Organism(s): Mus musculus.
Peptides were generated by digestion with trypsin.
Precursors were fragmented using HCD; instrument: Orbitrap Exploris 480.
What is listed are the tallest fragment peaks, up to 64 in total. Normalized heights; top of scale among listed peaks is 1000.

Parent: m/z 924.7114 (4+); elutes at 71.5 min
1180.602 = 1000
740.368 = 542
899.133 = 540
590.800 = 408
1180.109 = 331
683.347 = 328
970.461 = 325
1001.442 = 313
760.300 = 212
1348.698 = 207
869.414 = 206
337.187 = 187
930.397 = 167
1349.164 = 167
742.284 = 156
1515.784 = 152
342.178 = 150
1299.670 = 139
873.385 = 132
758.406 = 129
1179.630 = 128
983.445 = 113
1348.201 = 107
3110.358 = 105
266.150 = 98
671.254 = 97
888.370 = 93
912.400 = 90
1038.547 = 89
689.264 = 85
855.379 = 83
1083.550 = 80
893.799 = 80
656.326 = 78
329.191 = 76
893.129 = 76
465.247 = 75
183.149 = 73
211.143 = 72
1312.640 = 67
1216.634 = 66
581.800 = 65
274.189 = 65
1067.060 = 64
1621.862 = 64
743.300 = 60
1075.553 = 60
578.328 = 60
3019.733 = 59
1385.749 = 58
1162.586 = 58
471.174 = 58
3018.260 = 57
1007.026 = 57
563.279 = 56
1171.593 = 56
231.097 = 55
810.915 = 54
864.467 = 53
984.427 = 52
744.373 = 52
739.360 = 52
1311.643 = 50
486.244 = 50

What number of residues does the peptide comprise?
37 residues in total.

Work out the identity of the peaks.
int PL-CO (183.149); int PL (211.143); a2 (231.097); int APP (266.150); y3 (329.191); int APPA (337.187); y7 2+ (342.178); b4-H2O (471.174); int PPAAPE (563.279); y12-H2O 2+ (581.800); y12 2+ (590.800); y13 2+ (656.326); b6-H2O (671.254); y7 (683.347); b6 (689.264); y8 (740.368); b7-H2O (742.284); b7 (760.300); y16 2+ (810.915); b8-H2O (855.379); y9 (869.414); b8 (873.385); y27 3+ (899.133); b9-H2O (912.400); b9 (930.397); y10 (970.461); b10-H2O (983.445); b10 (1001.442); y20 2+ (1038.547); y21 2+ (1067.060); y11 (1083.550); y12-H2O (1162.586); y23-NH3 2+ (1171.593); y23 2+ (1180.109); y12 (1180.602); y26 2+ (1299.670); y13 (1311.643); y13 13C (1312.640); y27 2+ (1348.201); y27 2+ 13C (1348.698)

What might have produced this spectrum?
EEETEAAIGAPPAAPEGPETKPVLMPLTEGPGAEGPR
ID confidence: firm, 99%

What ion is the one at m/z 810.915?
The ion observed at m/z 810.915 is y16 2+. It represents the last 16 residues (PVLMPLTEGPGAEGPR), charge 2+.

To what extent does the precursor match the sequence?
theoretical_mz=924.7082; error=+3.5 ppm.

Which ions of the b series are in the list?
b6, b7, b8, b9 and b10.

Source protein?
Transcription intermediary factor 1-beta (Trim28, Q62318), residues 555 to 591.